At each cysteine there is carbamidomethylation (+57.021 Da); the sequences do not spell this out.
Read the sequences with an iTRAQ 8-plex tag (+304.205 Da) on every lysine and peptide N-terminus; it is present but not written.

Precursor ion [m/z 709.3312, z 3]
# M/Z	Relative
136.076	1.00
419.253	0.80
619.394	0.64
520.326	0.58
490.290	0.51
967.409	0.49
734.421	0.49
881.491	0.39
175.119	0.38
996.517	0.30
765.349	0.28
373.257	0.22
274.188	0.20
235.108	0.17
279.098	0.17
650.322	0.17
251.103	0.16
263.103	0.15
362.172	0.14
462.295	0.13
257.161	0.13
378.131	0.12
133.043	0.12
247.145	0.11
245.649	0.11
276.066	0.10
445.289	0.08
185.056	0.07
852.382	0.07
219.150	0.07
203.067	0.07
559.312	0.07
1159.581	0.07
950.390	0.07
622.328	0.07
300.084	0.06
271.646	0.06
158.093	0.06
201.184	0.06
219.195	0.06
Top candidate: NACDSDYDFDVFVVR (99%)
Modifications: only the fixed ones
Elemental formula: C86[13C]7H136N23[15N]O31S
Error: -0.5 ppm
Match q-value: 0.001
Protein match: NADH dehydrogenase [ubiquinone] flavoprotein 1, mitochondrial (Ndufv1, A0A8I6ALF5)
Measured neutral mass: 2124.972 Da
Residues whose order the peaks leave open: none
Assignments: 136.076 [imm(Y)], 419.253 [b1+], 619.394 [y5+], 520.326 [y4+], 490.290 [b2+], 967.409 [b6+], 734.421 [y6+], 881.491 [y7+], 175.119 [y1+], 996.517 [y8+], 765.349 [b4+], 373.257 [y3+], 274.188 [y2+], 235.108 [int(DF-CO)], 279.098 [int(DY)], 650.322 [b3+], 251.103 [int(DY-CO)], 263.103 [int(DF)], 362.172 [int(FDV)], 462.295 [a2+], 257.161 [y2-NH3+], 378.131 [int(DFD)], 133.043 [imm(C(cam))], 247.145 [int(VF)], 276.066 [int(CD)], 185.056 [int(DS-H2O)], 852.382 [b5+], 219.150 [int(VF-CO)], 203.067 [int(DS)], 1159.581 [y9+], 950.390 [b6-NH3+], 622.328 [a3+], 158.093 [y1-NH3+]

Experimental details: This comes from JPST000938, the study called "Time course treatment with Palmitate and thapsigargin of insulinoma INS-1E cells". The sample was prepared from Rattus rattus. Peptides were generated by digestion with trypsin. Mass spectrometer LTQ Orbitrap Velos, fragmentation HCD.